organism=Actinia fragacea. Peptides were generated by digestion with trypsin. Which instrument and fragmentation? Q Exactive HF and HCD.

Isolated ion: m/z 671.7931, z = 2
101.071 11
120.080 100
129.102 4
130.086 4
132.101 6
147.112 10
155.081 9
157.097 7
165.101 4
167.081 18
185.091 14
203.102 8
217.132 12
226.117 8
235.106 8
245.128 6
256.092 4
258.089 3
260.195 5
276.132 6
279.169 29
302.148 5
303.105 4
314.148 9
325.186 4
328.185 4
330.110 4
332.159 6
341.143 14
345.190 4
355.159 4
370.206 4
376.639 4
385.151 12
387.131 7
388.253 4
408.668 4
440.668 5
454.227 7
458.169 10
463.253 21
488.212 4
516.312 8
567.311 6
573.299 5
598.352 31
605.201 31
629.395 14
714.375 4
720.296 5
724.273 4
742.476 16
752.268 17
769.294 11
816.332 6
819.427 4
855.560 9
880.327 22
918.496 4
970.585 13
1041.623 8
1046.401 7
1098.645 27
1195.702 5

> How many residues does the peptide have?
The peptide has 11 residues.

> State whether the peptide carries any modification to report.
Yes, as follows: carbamidomethylation on C1 and oxidation on M5.

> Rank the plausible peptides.
C(+57.02)PEAM(+15.99)FQPSFL (confidence 0.99)

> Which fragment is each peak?
mz,ion
132.101,y1
279.169,y2
463.253,y4
258.089,b2
387.131,b3
458.169,b4
605.201,b5
752.268,b6
880.327,b7
573.299,y5-H2O
816.332,b7-CH4SO
1046.401,b9-H2O
724.273,a6
314.148,int PSF-H2O
332.159,int PSF
720.296,int PEAM(+15.99)FQ
101.071,imm(Q)
120.080,imm(F)

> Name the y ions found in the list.
y1, y2 and y4.